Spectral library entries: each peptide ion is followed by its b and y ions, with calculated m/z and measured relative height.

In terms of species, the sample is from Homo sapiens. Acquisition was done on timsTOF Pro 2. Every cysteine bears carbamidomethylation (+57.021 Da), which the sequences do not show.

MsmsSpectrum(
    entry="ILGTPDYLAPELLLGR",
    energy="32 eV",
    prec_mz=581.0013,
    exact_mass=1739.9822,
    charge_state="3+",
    peak_list={
    458.309: (1000, "y4"),
    700.435: (857, "y6"),
    760.388: (769, "b7"),
    797.488: (708, "y7"),
    868.525: (823, "y8"),
    873.472: (680, "b8")
}
)

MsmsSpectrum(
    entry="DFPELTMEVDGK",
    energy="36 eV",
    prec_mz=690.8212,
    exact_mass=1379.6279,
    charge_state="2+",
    peak_list={
    204.134: (510, "y2"),
    418.230: (1000, "y4"),
    489.198: (583, "b4"),
    547.272: (275, "y5"),
    602.282: (358, "b5"),
    678.313: (285, "y6"),
    779.360: (305, "y7"),
    834.370: (377, "b7"),
    892.444: (348, "y8"),
    1021.487: (420, "y9"),
    1118.540: (209, "y10"),
    1177.508: (248, "b10")
}
)

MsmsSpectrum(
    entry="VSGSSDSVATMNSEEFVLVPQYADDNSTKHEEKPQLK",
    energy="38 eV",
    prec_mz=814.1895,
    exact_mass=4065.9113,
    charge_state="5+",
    peak_list={
    620.252: (438, "b7"),
    719.321: (539, "b8"),
    719.886: (594, "y12(2+)"),
    742.446: (419, "y6"),
    834.913: (512, "y14(2+)"),
    870.432: (396, "y15(2+)"),
    871.488: (512, "y7"),
    951.963: (1000, "y16(2+)"),
    1064.519: (498, "y18(2+)"),
    1170.595: (604, "y20(2+)")
}
)

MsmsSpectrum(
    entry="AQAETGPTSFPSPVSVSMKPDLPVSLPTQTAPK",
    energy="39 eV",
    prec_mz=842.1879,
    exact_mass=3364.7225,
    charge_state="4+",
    peak_list={
    501.230: (624, "b5"),
    558.252: (618, "b6"),
    742.409: (1000, "y7"),
    942.525: (399, "y9"),
    1174.537: (921, "b12"),
    1188.646: (163, "y23(2+)"),
    1370.659: (668, "b14")
}
)

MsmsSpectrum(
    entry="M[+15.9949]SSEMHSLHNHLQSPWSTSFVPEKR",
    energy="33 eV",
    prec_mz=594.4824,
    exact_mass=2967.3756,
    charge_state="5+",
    peak_list={
    265.158: (20, "y4(2+)"),
    303.214: (127, "y2"),
    388.227: (196, "y6(2+)"),
    403.644: (112, "b7(2+)"),
    431.743: (184, "y7(2+)"),
    432.257: (97, "y3"),
    528.716: (70, "b9(2+)"),
    529.309: (1000, "y4"),
    628.378: (136, "y5"),
    654.266: (133, "b11(2+)"),
    667.349: (117, "y11(2+)"),
    710.865: (89, "y12(2+)"),
    774.838: (96, "b13(2+)"),
    775.446: (71, "y6"),
    818.354: (241, "b14(2+)"),
    831.436: (81, "y14(2+)"),
    862.478: (109, "y7"),
    899.965: (49, "y15(2+)"),
    959.920: (101, "b16(2+)"),
    963.526: (104, "y8"),
    1050.558: (39, "y9")
}
)

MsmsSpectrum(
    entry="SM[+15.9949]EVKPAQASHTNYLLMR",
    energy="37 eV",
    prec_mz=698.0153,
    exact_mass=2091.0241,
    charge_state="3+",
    peak_list={
    235.075: (720, "b2"),
    364.117: (553, "b3"),
    463.186: (650, "b4"),
    523.253: (794, "b10(2+)"),
    524.274: (654, "y8(2+)"),
    532.328: (529, "y4"),
    591.281: (206, "b5"),
    591.782: (692, "b11(2+)"),
    642.306: (179, "b12(2+)"),
    688.333: (502, "b6"),
    695.391: (132, "y5"),
    699.328: (370, "b13(2+)"),
    702.856: (471, "y12(2+)"),
    751.383: (1000, "y13(2+)"),
    809.434: (377, "y6"),
    815.430: (471, "y14(2+)"),
    837.401: (405, "b15(2+)"),
    864.964: (117, "y15(2+)"),
    893.943: (553, "b16(2+)"),
    910.482: (163, "y7"),
    1045.498: (482, "b10"),
    1047.540: (214, "y8")
}
)

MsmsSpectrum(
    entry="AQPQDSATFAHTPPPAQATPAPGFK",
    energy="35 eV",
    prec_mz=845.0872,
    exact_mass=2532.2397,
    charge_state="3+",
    peak_list={
    448.255: (678, "y4"),
    577.765: (723, "b11(2+)"),
    591.319: (836, "y12(2+)"),
    616.345: (769, "y6"),
    627.273: (1000, "b6"),
    639.846: (836, "y13(2+)"),
    717.393: (412, "y7"),
    725.341: (972, "b14(2+)"),
    788.430: (593, "y8"),
    916.489: (927, "y9"),
    918.476: (938, "y18(2+)"),
    987.526: (463, "y10"),
    997.510: (831, "y20(2+)"),
    1017.464: (56, "b10"),
    1120.540: (390, "b23(2+)"),
    1167.579: (717, "y23(2+)"),
    1278.684: (412, "y13")
}
)

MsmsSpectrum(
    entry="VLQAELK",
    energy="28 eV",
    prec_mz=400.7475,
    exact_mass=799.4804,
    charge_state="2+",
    peak_list={
    260.197: (272, "y2"),
    389.239: (171, "y3"),
    460.277: (1000, "y4"),
    588.335: (837, "y5"),
    701.419: (641, "y6")
}
)

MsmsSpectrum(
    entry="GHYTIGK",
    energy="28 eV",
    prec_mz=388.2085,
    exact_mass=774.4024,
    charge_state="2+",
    peak_list={
    204.134: (862, "y2"),
    358.151: (1000, "b3"),
    418.266: (355, "y4"),
    459.199: (460, "b4"),
    581.329: (558, "y5"),
    629.304: (145, "b6")
}
)

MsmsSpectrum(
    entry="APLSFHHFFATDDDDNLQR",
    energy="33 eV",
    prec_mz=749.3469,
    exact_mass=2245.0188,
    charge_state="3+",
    peak_list={
    282.181: (697, "b3"),
    303.178: (407, "y2"),
    395.703: (719, "b7(2+)"),
    416.262: (471, "y3"),
    469.238: (837, "b8(2+)"),
    530.305: (502, "y4"),
    542.772: (973, "b9(2+)"),
    578.290: (683, "b10(2+)"),
    628.814: (824, "b11(2+)"),
    645.331: (525, "y5"),
    686.328: (380, "b12(2+)"),
    728.821: (928, "y12(2+)"),
    743.841: (643, "b13(2+)"),
    760.358: (593, "y6"),
    790.399: (371, "b7"),
    801.355: (466, "b14(2+)"),
    858.868: (751, "b15(2+)"),
    865.880: (665, "y14(2+)"),
    875.385: (389, "y7"),
    937.468: (502, "b8"),
    939.414: (457, "y15(2+)"),
    982.930: (679, "y16(2+)"),
    990.412: (529, "y8"),
    1036.461: (683, "b18(2+)"),
    1039.472: (1000, "y17(2+)"),
    1084.536: (489, "b9"),
    1091.460: (398, "y9"),
    1162.497: (593, "y10"),
    1309.566: (389, "y11")
}
)

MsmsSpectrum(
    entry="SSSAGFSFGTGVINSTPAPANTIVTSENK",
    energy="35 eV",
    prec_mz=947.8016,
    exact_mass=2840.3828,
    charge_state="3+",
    peak_list={
    261.156: (1000, "y2"),
    390.162: (688, "b5"),
    537.230: (692, "b6"),
    587.309: (269, "y11(2+)"),
    624.262: (515, "b7"),
    671.354: (668, "y13(2+)"),
    771.331: (817, "b8"),
    1036.037: (625, "y21(2+)"),
    1085.490: (481, "b12"),
    1173.611: (486, "y11"),
    1312.617: (240, "b14"),
    1341.701: (245, "y13")
}
)